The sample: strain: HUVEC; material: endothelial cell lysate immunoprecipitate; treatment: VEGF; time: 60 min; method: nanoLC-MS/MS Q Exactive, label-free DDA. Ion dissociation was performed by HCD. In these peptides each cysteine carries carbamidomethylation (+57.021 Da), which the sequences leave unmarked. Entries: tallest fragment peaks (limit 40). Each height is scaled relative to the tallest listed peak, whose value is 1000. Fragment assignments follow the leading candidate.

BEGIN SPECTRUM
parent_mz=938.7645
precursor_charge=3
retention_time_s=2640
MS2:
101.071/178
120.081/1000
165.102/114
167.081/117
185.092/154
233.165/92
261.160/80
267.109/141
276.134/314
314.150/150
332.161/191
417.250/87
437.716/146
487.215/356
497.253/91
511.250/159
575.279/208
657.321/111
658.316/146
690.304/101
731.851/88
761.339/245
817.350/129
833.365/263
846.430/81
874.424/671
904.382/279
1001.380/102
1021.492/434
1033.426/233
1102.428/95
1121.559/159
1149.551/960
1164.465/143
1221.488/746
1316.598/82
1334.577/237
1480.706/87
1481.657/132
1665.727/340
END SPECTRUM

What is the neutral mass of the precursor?
By the relation M = (m/z − 1.00728) × 3, M is 2813.272 Da.

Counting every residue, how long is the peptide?
Peptide length = 24 residues.

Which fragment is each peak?
487.215: y4
657.321: y6 +GI
817.350: y7 +C
904.382: y8 +S
1033.426: y9 +E
1164.465: y10 +M
1221.488: y11 +G
1334.577: y12 +L
1665.727: y15 +PSF
833.365: y15 2+
690.304: b5
761.339: b6 +A
874.424: b7 +L
437.716: b7 2+
1021.492: b8 +F
511.250: b8 2+
1149.551: b9 +Q
575.279: b9 2+
1480.706: b12 +PSF
1316.598: b11-NH3
658.316: b11-H2O 2+
731.851: b12-H2O 2+
846.430: a7
1121.559: a9
167.081: PS-H2O internal
185.092: PS internal
233.165: LF-CO internal
261.160: LF internal
267.109: HE internal
276.134: FQ internal
314.150: PSF-H2O internal
332.161: PSF internal
101.071: imm. Q
120.081: imm. F

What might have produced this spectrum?
FRCPEALFQPSFLGMESCGIHETT
Est. probability: 99%

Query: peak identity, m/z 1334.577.
At m/z 1334.577 the ion is y12, which denotes the last 12 residues (LGMESCGIHETT), charge 1+.

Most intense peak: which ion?
The ion imm. F gives the peak at m/z 120.081; it corresponds to the immonium ion of phenylalanine.

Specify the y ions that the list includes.
y4, y6, y7, y8, y9, y10, y11, y12 and y15.